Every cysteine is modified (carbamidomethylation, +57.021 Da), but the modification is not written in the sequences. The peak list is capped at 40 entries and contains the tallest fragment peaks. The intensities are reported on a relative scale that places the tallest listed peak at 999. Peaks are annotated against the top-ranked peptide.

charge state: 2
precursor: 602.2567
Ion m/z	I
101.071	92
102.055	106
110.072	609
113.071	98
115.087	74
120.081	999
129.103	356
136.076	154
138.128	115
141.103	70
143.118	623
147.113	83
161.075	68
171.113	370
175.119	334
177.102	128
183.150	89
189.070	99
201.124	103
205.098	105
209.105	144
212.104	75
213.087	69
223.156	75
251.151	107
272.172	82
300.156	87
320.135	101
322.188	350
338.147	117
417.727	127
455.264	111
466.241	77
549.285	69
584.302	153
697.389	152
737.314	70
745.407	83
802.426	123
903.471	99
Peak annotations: y1 +R = 175.12; y2 +F = 322.19; y6 = 737.31; b2 +FG = 205.10; a2 = 177.10; immonium F = 120.08
Likeliest peptide: FGFDDNADFR - 90%
Mods: none
Elemental formula: C54H70N14O18
Calculated mass: 1202.4993 Da
Error: -0.3 ppm
Backbone bonds with an ion: 4 of 9
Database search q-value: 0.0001
Organism: Neurospora crassa
Neutral mass: 1202.499 Da

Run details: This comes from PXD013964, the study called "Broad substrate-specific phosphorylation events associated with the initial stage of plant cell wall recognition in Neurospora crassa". Sample source (organism): Neurospora crassa. Protease for the digest: trypsin. Instrument for these spectra: Q Exactive.